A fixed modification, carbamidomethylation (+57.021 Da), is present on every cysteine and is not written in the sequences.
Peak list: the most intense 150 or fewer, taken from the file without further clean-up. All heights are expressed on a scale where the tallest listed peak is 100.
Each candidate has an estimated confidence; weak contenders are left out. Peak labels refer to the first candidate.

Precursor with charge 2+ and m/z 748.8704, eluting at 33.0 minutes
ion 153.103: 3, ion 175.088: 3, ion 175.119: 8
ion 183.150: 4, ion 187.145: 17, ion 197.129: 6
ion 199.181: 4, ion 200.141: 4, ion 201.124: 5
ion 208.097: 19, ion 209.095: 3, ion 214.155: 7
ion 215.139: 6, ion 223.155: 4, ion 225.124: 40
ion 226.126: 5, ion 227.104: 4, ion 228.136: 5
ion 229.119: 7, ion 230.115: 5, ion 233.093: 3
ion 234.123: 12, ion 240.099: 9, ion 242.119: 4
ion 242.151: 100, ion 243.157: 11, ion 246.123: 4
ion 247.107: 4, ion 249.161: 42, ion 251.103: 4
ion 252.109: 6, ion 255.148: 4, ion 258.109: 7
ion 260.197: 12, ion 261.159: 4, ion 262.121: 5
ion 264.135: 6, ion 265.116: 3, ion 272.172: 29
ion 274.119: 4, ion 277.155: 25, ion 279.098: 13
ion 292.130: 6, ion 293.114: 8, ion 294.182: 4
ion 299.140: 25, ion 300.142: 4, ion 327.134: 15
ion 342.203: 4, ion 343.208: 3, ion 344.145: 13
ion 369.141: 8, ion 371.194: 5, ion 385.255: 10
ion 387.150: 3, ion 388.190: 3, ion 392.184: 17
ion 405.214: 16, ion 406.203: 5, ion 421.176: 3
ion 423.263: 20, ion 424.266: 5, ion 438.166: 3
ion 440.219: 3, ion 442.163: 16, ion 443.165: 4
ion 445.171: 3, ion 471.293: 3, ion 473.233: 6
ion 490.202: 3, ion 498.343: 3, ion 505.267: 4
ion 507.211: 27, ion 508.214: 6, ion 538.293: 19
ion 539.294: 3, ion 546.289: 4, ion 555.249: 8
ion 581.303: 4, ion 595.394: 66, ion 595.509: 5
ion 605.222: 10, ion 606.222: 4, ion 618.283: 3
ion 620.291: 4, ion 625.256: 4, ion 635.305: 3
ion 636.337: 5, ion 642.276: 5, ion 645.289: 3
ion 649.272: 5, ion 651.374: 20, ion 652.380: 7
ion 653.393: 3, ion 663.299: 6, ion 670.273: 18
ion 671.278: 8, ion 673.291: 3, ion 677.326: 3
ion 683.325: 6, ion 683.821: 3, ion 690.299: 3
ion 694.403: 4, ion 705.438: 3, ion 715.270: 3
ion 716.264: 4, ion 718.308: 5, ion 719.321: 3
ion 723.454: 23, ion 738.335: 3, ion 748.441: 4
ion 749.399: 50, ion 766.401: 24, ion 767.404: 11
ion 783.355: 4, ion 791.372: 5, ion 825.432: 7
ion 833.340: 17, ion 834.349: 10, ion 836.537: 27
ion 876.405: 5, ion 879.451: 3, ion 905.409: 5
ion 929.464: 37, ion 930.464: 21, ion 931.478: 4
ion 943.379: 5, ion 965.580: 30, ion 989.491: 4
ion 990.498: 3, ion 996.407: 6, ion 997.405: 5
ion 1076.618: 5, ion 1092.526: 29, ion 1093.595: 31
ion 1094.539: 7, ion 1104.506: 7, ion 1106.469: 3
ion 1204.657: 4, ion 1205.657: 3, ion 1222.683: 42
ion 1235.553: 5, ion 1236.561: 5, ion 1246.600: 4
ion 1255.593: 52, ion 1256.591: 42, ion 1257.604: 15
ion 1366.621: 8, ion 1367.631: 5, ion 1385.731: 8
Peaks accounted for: 260.197 -> y2, 423.263 -> y3, 538.293 -> y4, 651.374 -> y5, 766.401 -> y6, 929.464 -> y7, 1092.526 -> y8, 1255.593 -> y9, 242.151 -> b2, 405.214 -> b3, 1366.621 -> y10-NH3, 683.325 -> y10-H2O++, 225.124 -> b2-NH3, 388.190 -> b3-NH3, 214.155 -> a2, 344.145 -> DLD internal, 392.184 -> YDL internal, 442.163 -> YYD internal, 490.202 -> YYY internal, 505.267 -> LDYI internal, 507.211 -> YDLD internal, 555.249 -> YYDL internal, 605.222 -> YYYD internal, 226.126 -> b2-NH3 isotope, 424.266 -> y3 isotope, 443.165 -> YYD internal isotope, 508.214 -> YDLD internal isotope, 539.294 -> y4 isotope, 606.222 -> YYYD internal isotope, 652.380 -> y5 isotope, 683.821 -> y10-H2O++ isotope, 767.404 -> y6 isotope, 930.464 -> y7 isotope, 1256.591 -> y9 isotope, 1257.604 -> y9 2nd isotope, 1367.631 -> y10-NH3 isotope
Matches:
  LQYYYDLDYIK [99%]
PTMs: none; Elemental formula: C73H101N13O21; Theoretical neutral mass: 1495.7235 Da; Error: +1.8 ppm; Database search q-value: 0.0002; Observed mass: 1495.726 Da; Residues whose order the peaks leave open: L1-Q2, I10-K11

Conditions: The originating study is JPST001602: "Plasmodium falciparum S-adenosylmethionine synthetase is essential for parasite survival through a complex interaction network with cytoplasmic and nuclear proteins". Sample details: organism: Plasmodium falciparum; strain: NF54; extract: streptavidin pull-down of biotinylated proteins; method: nanoLC-MS/MS Orbitrap Exploris 480 DDA positive mode. Protein digestion was performed with trypsin. Tandem mass spectra were obtained by HCD.